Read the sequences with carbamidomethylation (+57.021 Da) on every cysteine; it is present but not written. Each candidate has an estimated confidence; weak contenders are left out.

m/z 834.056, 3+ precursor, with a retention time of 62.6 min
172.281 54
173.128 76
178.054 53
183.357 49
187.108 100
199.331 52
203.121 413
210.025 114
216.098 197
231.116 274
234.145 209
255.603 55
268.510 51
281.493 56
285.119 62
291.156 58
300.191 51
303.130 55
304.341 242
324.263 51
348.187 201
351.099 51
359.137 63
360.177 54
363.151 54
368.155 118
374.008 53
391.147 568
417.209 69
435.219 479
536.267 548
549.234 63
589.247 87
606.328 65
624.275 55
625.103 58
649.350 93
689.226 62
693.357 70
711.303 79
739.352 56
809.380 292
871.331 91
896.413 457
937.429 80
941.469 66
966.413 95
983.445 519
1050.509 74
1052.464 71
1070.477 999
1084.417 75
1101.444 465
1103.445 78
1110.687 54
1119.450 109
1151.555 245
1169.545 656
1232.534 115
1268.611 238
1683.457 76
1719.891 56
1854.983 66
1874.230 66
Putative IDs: {"MVCPTGSGNGASLVVSSSCLTSNSK": "99%"}
Chemical formula: C99H170N30O39S3; Share of listed intensity explained: 73%; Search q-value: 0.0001; Order not shown by the fragments: M1-V2, P4-T5, G6-S12, S24-K25
Fragment matches:
  187.11 VS internal
  203.12 a(2)
  216.10 GAS internal
  231.12 b(2)
  234.15 y(2)
  285.12 TSN-H2O internal
  300.19 SLV internal
  303.13 TSN internal
  348.19 y(3)
  359.14 CPT internal
  363.15 a(3)
  391.15 b(3)
  417.21 y(4)-H2O
  435.22 y(4)
  536.27 y(5)
  589.25 b(5)
  649.35 y(6)
  809.38 y(7)
  896.41 y(8)
  966.41 y(9)-NH3
  983.45 y(9)
  1052.46 y(10)-H2O
  1070.48 y(10)
  1101.44 b(12)-H2O
  1119.45 b(12)
  1169.55 y(11)
  1232.53 b(13)
  1268.61 y(12)

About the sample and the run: Protease for the digest: trypsin. Instrument: Q Exactive.